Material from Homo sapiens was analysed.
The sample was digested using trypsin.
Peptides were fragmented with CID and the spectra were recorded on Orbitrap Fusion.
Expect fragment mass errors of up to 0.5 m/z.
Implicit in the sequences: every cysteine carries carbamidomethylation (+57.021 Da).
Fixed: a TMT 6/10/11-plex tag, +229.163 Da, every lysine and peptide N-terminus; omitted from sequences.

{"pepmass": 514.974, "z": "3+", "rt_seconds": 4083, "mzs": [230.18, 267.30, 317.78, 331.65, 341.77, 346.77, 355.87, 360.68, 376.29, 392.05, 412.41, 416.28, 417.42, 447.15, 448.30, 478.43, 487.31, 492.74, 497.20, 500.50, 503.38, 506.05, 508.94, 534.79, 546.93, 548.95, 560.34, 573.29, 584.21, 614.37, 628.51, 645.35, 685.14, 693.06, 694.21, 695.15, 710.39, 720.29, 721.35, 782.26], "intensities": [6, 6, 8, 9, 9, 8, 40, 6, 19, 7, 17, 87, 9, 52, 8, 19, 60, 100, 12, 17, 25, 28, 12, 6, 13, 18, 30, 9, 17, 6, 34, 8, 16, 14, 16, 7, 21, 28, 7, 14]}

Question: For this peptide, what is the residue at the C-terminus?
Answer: K, that is, lysine.

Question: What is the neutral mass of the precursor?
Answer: In daltons, 1541.900, from (m/z − 1.00728) × 3.

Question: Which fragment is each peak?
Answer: {"376.29": "y1", "447.15": "y2", "560.34": "y3", "720.29": "y4", "360.68": "y4^2", "573.29": "b3", "710.39": "b4", "355.87": "b4^2", "412.41": "b5^2", "492.74": "b6^2", "548.95": "b7^2", "346.77": "b4-H2O^2", "508.94": "precursor-H2O^3", "448.30": "y2 iso1", "721.35": "y4 iso1"}

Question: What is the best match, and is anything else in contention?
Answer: ELTHLCLAK (99%)